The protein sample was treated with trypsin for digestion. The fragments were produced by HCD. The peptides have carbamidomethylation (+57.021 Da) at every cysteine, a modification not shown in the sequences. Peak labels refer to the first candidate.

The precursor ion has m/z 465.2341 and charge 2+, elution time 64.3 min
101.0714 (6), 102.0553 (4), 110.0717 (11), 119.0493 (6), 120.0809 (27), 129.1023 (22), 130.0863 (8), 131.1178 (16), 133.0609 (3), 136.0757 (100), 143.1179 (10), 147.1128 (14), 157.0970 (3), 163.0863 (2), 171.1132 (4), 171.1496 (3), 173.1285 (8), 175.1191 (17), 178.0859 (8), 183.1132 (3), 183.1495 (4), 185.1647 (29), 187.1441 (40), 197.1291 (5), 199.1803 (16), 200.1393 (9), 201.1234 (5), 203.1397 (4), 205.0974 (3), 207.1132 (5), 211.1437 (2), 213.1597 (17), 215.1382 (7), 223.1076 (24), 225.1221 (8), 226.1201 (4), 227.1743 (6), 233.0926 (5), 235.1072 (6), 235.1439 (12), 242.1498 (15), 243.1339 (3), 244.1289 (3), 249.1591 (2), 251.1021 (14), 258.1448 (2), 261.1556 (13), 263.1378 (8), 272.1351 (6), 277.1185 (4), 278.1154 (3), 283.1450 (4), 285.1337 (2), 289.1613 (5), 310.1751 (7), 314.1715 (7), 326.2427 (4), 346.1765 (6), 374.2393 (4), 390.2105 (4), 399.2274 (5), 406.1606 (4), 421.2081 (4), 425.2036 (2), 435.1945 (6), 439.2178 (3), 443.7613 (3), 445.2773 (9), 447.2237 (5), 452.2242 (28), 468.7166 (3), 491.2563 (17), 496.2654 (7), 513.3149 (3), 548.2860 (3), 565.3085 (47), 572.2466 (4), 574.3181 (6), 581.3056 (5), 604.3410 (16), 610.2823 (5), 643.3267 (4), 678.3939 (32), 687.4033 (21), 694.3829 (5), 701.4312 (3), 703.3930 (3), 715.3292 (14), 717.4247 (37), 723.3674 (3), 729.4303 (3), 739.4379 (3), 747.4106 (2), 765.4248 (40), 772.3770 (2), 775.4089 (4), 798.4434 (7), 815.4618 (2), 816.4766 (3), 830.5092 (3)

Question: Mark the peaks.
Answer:
147.1128	y1
310.1751	y2
439.2178	y3
715.3292	y5
215.1382	b2
129.1023	y1-H2O
130.0863	y1-NH3
421.2081	y3-H2O
197.1291	b2-H2O
187.1441	a2
406.1606	internal FEE
102.0553	imm. E
120.0809	imm. F
136.0757	imm. Y

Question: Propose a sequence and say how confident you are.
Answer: TIFEEYK (probable)
Apparently also in the isolation window: VILITGASR/2 at m/z 465.29, with y1 175.1191, b2 213.1597, b3 326.2427, y4 390.2105, y5 491.2563, y6 604.3410, y7 717.4247, y8 830.5092